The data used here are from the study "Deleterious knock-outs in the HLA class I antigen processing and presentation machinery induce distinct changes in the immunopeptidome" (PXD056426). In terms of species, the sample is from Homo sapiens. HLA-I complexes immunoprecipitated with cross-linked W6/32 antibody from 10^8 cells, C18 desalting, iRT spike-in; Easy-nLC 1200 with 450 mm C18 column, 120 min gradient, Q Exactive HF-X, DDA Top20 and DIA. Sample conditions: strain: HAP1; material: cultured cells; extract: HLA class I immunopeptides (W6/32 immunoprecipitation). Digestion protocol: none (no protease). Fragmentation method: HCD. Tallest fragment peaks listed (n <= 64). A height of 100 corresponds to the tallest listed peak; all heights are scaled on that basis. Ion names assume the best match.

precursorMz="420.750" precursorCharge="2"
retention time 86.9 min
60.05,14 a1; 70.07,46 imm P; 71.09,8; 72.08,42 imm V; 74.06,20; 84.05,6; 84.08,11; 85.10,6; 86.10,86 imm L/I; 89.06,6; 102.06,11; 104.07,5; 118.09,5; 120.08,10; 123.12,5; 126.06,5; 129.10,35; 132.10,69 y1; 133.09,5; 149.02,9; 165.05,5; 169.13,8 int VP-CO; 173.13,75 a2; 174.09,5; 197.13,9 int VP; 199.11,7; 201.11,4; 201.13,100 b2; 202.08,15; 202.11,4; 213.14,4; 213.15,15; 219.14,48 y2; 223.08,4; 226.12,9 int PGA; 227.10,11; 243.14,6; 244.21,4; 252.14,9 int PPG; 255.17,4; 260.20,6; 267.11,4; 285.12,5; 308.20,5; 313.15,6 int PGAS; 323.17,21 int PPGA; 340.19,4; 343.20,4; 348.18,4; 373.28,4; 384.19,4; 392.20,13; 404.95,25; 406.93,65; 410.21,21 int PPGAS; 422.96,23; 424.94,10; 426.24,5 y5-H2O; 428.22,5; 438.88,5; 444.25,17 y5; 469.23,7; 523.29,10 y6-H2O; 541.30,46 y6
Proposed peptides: {"SLVPPGASL": "very high, 99%"}
Chemical formula: C38H65N9O12
Theoretical neutral mass: 839.4753 Da
Matched intensity: 60%
Species: Homo sapiens
Order taken from the database: S1-L2, P5-A7